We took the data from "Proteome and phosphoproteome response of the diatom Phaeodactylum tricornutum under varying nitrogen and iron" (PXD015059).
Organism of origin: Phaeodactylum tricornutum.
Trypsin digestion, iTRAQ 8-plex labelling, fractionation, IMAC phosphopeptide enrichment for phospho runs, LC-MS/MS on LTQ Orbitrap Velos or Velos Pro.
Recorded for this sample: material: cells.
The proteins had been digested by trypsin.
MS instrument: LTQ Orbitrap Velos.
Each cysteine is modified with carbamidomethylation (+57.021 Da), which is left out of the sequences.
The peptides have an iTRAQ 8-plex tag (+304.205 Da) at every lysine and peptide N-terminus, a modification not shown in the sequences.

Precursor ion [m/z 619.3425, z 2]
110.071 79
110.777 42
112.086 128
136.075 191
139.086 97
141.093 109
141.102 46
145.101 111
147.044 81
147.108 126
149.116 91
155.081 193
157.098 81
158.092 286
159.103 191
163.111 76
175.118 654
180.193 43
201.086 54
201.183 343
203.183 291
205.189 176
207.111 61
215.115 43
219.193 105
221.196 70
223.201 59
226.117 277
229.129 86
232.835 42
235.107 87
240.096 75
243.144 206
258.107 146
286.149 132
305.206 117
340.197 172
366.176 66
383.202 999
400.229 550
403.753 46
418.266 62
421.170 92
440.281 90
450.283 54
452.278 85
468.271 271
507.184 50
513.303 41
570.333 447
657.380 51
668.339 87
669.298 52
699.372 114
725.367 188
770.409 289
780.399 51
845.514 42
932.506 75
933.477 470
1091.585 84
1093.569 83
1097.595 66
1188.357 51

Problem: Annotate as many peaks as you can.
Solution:
175.118  y1
400.229  y4
513.303  y5
570.333  y6
699.372  y7
770.409  y8
468.271  b1
668.339  b3
725.367  b4
158.092  y1-NH3
229.129  y2-NH3
286.149  y3-NH3
383.202  y4-NH3
440.281  a1
155.081  int. PG
201.086  int. AE
226.117  int. PGA
240.096  int. AEG-H2O
258.107  int. AEG
112.086  imm. R-NH3
136.075  imm. Y

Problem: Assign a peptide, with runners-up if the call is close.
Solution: YAEGLPGAR - almost certain

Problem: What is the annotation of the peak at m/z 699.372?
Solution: The peak at m/z 699.372 is the ion y7, which here means the last 7 residues (EGLPGAR), charge 1+.

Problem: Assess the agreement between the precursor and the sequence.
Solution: The expected m/z is 619.3457, making the error -5.2 ppm.

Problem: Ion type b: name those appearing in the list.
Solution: b1, b3 and b4.

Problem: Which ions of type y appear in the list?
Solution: y1, y4, y5, y6, y7 and y8.